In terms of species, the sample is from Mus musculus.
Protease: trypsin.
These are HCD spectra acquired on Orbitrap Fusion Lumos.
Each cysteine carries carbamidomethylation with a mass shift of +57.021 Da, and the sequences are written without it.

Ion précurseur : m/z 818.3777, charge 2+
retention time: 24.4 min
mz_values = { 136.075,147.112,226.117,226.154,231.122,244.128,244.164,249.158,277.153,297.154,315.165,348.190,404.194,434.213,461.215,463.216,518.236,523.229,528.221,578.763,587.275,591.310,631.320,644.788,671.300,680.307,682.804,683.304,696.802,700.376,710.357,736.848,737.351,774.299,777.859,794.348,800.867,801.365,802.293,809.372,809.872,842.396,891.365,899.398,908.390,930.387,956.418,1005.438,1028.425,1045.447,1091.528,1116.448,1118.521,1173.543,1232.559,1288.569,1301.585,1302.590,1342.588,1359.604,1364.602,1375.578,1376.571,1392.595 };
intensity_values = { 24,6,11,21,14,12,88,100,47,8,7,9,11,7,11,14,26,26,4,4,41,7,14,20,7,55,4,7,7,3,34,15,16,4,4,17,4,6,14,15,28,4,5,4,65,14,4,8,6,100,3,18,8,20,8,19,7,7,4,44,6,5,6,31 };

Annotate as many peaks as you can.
{"147.112": "y1 +K", "244.164": "y2 +P", "404.194": "y3 +C", "461.215": "y4 +G", "518.236": "y5 +G", "631.320": "y6 +L", "794.348": "y7 +M(+31.99)", "908.390": "y8 +N", "1045.447": "y9 +H", "523.229": "y9^2", "1173.543": "y10 +K", "587.275": "y10^2", "1288.569": "y11 +D", "644.788": "y11^2", "1359.604": "y12 +A", "680.307": "y12^2", "736.848": "y13^2 +I", "277.153": "b2 +YI", "348.190": "b3 +A", "463.216": "b4 +D", "591.310": "b5 +K", "1005.438": "b8 +HNM(+31.99)", "1118.521": "b9 +L", "1232.559": "b11 +GG", "1392.595": "b12 +C", "696.802": "b12^2", "226.154": "y2-H2O", "891.365": "y8-NH3", "1028.425": "y9-NH3", "578.763": "y10-NH3^2", "1342.588": "y12-NH3", "671.300": "y12-H2O^2", "710.357": "b6-H2O", "1375.578": "b12-NH3", "249.158": "a2", "1364.602": "a12", "809.372": "precursor-H2O^2", "809.872": "precursor-NH3^2", "244.128": "internal DK", "315.165": "internal ADK", "528.221": "internal HNM(+31.99)L", "136.075": "imm Y", "737.351": "y13^2+i", "1376.571": "b12-NH3+i"}

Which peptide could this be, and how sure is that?
- YIADKHNM(+31.99)LGGCPK (90%)

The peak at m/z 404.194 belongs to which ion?
The m/z 404.194 peak is y3, meaning the last 3 residues (CPK), charge 1+.

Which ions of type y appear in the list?
y1, y2, y3, y4, y5, y6, y7, y8, y9, y10, y11, y12 and y13.

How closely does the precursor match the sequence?
The theoretical m/z is 818.3845, which gives an error of -8.3 ppm.